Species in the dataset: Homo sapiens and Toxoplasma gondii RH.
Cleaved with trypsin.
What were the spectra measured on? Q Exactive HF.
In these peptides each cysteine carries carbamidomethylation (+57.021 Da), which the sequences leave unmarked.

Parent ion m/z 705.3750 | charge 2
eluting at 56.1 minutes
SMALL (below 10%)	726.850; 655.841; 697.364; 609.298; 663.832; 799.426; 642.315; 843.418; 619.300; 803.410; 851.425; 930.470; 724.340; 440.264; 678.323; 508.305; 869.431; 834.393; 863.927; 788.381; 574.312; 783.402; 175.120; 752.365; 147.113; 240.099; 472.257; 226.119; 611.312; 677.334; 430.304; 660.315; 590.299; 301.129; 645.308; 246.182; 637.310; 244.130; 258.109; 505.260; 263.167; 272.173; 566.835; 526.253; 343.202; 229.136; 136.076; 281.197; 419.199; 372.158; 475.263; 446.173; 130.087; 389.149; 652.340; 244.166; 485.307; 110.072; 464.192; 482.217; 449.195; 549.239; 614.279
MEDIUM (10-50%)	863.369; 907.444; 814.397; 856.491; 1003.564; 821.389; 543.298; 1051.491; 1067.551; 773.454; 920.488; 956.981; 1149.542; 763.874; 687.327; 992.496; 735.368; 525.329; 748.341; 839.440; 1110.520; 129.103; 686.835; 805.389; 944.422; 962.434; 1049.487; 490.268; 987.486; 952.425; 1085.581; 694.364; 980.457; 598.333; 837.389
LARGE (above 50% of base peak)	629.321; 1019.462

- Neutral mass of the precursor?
  Multiplying (m/z − 1.00728) by 2 gives a neutral mass of 1408.735 Da.

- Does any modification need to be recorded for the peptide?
  Modified: yes (oxidation on M5).

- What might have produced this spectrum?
  VDKFM(ox)SGAQALVK
How sure: 0.90
Other candidates: none found

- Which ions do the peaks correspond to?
  129.10 y1-H2O, 130.09 y1-NH3, 147.11 y1, 246.18 y2, 343.20 b3, 430.30 y4, 472.26 b4-H2O, 482.22 b9-NH3++, 490.27 b4, 526.25 b10++, 598.33 y11++, 619.30 b5-H2O, 637.31 b5, 655.84 y12++, 724.34 b6, 773.45 y8, 834.39 b8-H2O, 856.49 y9-CH4SO, 920.49 y9, 962.43 b9-H2O, 980.46 b9, 1003.56 y10-CH4SO, 1051.49 b10, 1067.55 y10

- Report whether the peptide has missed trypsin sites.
  1 altogether: after K3.

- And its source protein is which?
  Putative histamine-releasing factor (BN1205_000680, B9PRK3, Toxoplasma gondii), residues 110 to 122.